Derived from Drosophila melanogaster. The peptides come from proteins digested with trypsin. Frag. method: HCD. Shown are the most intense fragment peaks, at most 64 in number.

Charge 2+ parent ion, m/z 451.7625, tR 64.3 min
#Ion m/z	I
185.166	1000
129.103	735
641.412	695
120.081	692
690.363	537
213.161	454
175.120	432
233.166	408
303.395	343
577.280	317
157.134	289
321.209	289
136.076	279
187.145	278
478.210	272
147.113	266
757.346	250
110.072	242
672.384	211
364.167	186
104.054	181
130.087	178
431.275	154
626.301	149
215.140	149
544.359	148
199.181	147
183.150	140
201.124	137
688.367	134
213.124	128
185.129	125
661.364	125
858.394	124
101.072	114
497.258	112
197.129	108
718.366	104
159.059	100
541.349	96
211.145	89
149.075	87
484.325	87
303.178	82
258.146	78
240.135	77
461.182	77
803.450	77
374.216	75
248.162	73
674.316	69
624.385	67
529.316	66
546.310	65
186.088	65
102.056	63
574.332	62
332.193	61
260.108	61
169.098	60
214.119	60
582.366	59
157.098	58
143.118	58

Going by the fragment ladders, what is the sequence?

Precursor m/z 451.7625, charge 2+, neutral mass 901.510 Da.

y ions in order from the C-terminus, measured from water plus a proton (19.018):
y1 147.113: +128.095 = K
y3 364.167: +217.054 = maybe C(+57.02) + G; order not shown
y4 478.210: +114.043 = N
y5 577.280: +99.070 = V
y6 690.363: +113.083 = L/I
y7 803.450: +113.087 = L/I
End of the y ladder to MH+: 99.07 = V

The steps fix VLLVN<217.054>K, where a mass stands for residues that they leave open. Mass does not tell L from I, so L stands for either.

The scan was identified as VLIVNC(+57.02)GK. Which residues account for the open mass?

C(+57.02)G weighs 217.052, for the gap of 217.054.
Its calculated mass is 901.506 Da, and the precursor gives 901.510.

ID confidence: confident, 99%
Annotation: y(1)-H2O at 129.103, y(1)-NH3 at 130.087, y(1) at 147.113, a(2) at 185.166, b(2) at 213.161, y(3) at 364.167, y(4)-NH3 at 461.182, y(4) at 478.210, y(5) at 577.280, y(6) at 690.363, y(7) at 803.450